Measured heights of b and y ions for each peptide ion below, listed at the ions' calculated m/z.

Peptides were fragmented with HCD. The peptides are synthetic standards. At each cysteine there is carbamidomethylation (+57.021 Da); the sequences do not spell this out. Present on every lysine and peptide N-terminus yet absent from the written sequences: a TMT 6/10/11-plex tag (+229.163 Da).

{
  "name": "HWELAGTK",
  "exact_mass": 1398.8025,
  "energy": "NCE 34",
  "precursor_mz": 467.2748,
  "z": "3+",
  "x": [239.165, 277.158, 341.679, 367.229, 376.276, 398.221, 433.740, 462.250, 477.323, 534.345, 553.308, 605.382, 682.351, 718.466, 795.435, 847.509, 866.472],
  "y": [30, 230, 999, 509, 390, 420, 50, 30, 210, 809, 180, 559, 549, 130, 60, 10, 20],
  "ion": ["y_2(2+)", "b_2(2+)", "b_3(2+)", "b_1", "y_1", "b_4(2+)", "b_5(2+)", "b_6(2+)", "y_2", "y_3", "b_2", "y_4", "b_3", "y_5", "b_4", "y_6", "b_5"]
}

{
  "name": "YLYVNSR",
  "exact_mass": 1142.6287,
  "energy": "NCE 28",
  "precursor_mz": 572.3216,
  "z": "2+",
  "x": [175.119, 262.151, 376.194, 393.234, 475.262, 506.318, 638.326, 669.381, 751.410, 768.449, 882.492, 969.524],
  "y": [999, 190, 90, 839, 140, 599, 430, 799, 579, 629, 410, 260],
  "ion": ["y_1", "y_2", "y_3", "b_1", "y_4", "b_2", "y_5", "b_3", "y_6", "b_4", "b_5", "b_6"]
}

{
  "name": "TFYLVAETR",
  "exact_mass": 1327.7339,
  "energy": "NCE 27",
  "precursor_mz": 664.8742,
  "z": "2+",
  "x": [175.119, 276.167, 331.218, 405.209, 476.246, 478.286, 575.315, 641.350, 688.399, 754.434, 853.502, 924.539, 998.531, 1053.582],
  "y": [170, 999, 130, 20, 30, 60, 30, 80, 40, 110, 110, 80, 80, 320],
  "ion": ["y_1", "y_2", "b_1", "y_3", "y_4", "b_2", "y_5", "b_3", "y_6", "b_4", "b_5", "b_6", "y_8", "b_7"]
}

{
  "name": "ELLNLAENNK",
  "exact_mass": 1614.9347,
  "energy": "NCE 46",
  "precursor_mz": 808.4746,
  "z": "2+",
  "x": [359.213, 376.276, 472.297, 490.319, 585.381, 604.362, 699.424, 733.404, 804.441, 812.508, 883.545, 917.525],
  "y": [999, 110, 509, 70, 240, 60, 320, 20, 30, 60, 30, 10],
  "ion": ["b_1", "y_1", "b_2", "y_2", "b_3", "y_3", "b_4", "y_4", "y_5", "b_5", "b_6", "y_6"]
}

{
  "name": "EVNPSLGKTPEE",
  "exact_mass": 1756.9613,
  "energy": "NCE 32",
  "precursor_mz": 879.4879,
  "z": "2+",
  "x": [359.213, 374.156, 458.281, 475.203, 572.324, 642.390, 692.914, 756.409, 805.961, 832.461, 869.493, 889.483, 926.514, 1002.567, 1089.599, 1186.652, 1300.695, 1384.820, 1399.763],
  "y": [709, 150, 500, 90, 979, 380, 999, 150, 270, 90, 260, 490, 90, 140, 70, 989, 330, 130, 210],
  "ion": ["b_1", "y_3", "b_2", "y_4", "b_3", "b_8(2+)", "b_9(2+)", "b_5", "b_11(2+)", "y_5", "b_6", "y_6", "b_7", "y_7", "y_8", "y_9", "y_10", "b_9", "y_11"]
}

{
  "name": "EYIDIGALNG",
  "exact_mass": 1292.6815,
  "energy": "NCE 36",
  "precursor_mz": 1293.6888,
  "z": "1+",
  "x": [359.213, 522.276, 635.360, 750.387, 863.471, 920.493, 991.530, 1104.614],
  "y": [310, 360, 140, 999, 100, 250, 100, 20],
  "ion": ["b_1", "b_2", "b_3", "b_4", "b_5", "b_6", "b_7", "b_8"]
}

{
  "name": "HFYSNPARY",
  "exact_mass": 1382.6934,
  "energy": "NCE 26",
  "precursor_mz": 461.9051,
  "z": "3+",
  "x": [182.081, 184.118, 253.640, 257.652, 310.661, 338.182, 339.184, 367.229, 382.700, 409.219, 439.722, 506.272, 514.298, 620.315, 677.361, 707.347, 764.393, 870.410, 878.436],
  "y": [30, 30, 220, 120, 10, 20, 150, 619, 150, 100, 90, 999, 789, 300, 150, 699, 110, 110, 110],
  "ion": ["y_1", "b_1(2+)", "y_4(2+)", "b_2(2+)", "y_5(2+)", "y_2", "b_3(2+)", "b_1", "b_4(2+)", "y_3", "b_5(2+)", "y_4", "b_2", "y_5", "b_3", "y_6", "b_4", "y_7", "b_5"]
}

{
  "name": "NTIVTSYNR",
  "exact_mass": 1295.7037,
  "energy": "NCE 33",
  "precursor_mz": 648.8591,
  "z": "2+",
  "x": [175.119, 289.162, 344.213, 445.261, 539.257, 558.345, 657.413, 739.373, 758.461, 845.493, 852.457, 953.505, 1008.556, 1122.599],
  "y": [999, 90, 579, 599, 100, 939, 919, 589, 549, 569, 460, 619, 180, 470],
  "ion": ["y_1", "y_2", "b_1", "b_2", "y_4", "b_3", "b_4", "y_6", "b_5", "b_6", "y_7", "y_8", "b_7", "b_8"]
}

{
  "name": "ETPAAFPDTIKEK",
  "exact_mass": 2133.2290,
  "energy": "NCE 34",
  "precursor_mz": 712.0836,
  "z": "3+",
  "x": [359.213, 376.276, 431.792, 460.260, 488.334, 505.318, 538.858, 628.350, 644.897, 699.387, 718.432, 753.950, 789.469, 815.466, 837.995, 846.456, 862.576, 879.988, 888.519, 975.660, 1058.536, 1076.708, 1191.735, 1288.788, 1435.856],
  "y": [400, 170, 100, 420, 70, 120, 999, 120, 430, 320, 140, 80, 30, 60, 310, 190, 90, 60, 90, 20, 150, 20, 20, 110, 10],
  "ion": ["b_1", "y_1", "y_3(2+)", "b_2", "y_4(2+)", "y_2", "y_5(2+)", "b_4", "y_7(2+)", "b_5", "y_8(2+)", "y_9(2+)", "y_10(2+)", "b_11(2+)", "y_11(2+)", "b_6", "y_3", "b_12(2+)", "y_12(2+)", "y_4", "b_8", "y_5", "y_6", "y_7", "y_8"]
}

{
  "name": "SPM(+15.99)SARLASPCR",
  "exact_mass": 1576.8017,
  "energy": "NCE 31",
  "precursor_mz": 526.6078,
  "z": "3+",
  "x": [175.119, 216.605, 317.202, 430.232, 432.202, 438.234, 465.751, 494.776, 509.267, 519.234, 561.290, 573.811, 590.271, 631.311, 648.322, 702.352, 703.356],
  "y": [761, 48, 285, 48, 238, 285, 333, 48, 143, 333, 143, 999, 523, 238, 143, 666, 714],
  "ion": ["y_1", "y_3(2+)", "b_1", "y_7(2+)", "y_3", "b_6(2+)", "y_8(2+)", "b_7(2+)", "y_9(2+)", "y_4", "b_3", "b_9(2+)", "y_5", "y_11(2+)", "b_4", "b_11(2+)", "y_6"]
}

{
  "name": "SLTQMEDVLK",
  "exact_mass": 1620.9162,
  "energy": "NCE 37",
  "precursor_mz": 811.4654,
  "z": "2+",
  "x": [317.202, 376.276, 430.286, 489.360, 531.334, 588.428, 659.393, 703.455, 790.433, 832.498, 919.476, 963.538, 1034.503, 1091.597, 1133.571, 1192.645, 1246.655, 1305.729],
  "y": [579, 849, 430, 480, 390, 699, 470, 270, 250, 260, 230, 310, 999, 140, 360, 250, 210, 100],
  "ion": ["b_1", "y_1", "b_2", "y_2", "b_3", "y_3", "b_4", "y_4", "b_5", "y_5", "b_6", "y_6", "b_7", "y_7", "b_8", "y_8", "b_9", "y_9"]
}

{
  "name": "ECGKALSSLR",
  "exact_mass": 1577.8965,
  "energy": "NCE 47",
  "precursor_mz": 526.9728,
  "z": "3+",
  "x": [175.119, 288.203, 359.213, 375.235, 462.267, 467.265, 502.784, 519.243, 530.837, 559.326, 575.351, 576.265, 602.842, 610.853, 702.900, 933.523],
  "y": [999, 80, 230, 70, 100, 380, 410, 70, 40, 180, 80, 50, 180, 70, 50, 20],
  "ion": ["y_1", "y_2", "b_1", "y_3", "y_4", "b_4(2+)", "b_5(2+)", "b_2", "y_8(2+)", "b_6(2+)", "y_5", "b_3", "b_7(2+)", "y_9(2+)", "b_9(2+)", "b_4"]
}

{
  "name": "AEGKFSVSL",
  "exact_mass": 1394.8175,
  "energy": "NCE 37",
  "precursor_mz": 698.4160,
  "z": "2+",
  "x": [132.102, 219.134, 301.207, 422.768, 430.250, 487.271, 496.302, 539.818, 589.353, 632.869, 844.529, 909.561, 966.582, 991.598, 1078.630, 1095.625],
  "y": [20, 90, 310, 190, 350, 60, 260, 999, 589, 400, 30, 40, 170, 50, 40, 100],
  "ion": ["y_1", "y_2", "b_1", "b_4(2+)", "b_2", "b_3", "b_5(2+)", "b_6(2+)", "b_7(2+)", "b_8(2+)", "b_4", "y_6", "y_7", "b_5", "b_6", "y_8"]
}

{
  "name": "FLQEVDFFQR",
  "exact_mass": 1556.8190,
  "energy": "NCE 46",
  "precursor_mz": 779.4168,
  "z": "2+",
  "x": [175.119, 303.178, 377.239, 450.246, 490.323, 597.314, 618.381, 712.341, 747.424, 811.410, 846.492, 940.452, 961.519, 1068.511, 1108.588, 1181.595],
  "y": [859, 140, 999, 100, 549, 809, 509, 50, 460, 70, 60, 30, 370, 20, 20, 20],
  "ion": ["y_1", "y_2", "b_1", "y_3", "b_2", "y_4", "b_3", "y_5", "b_4", "y_6", "b_5", "y_7", "b_6", "y_8", "b_7", "y_9"]
}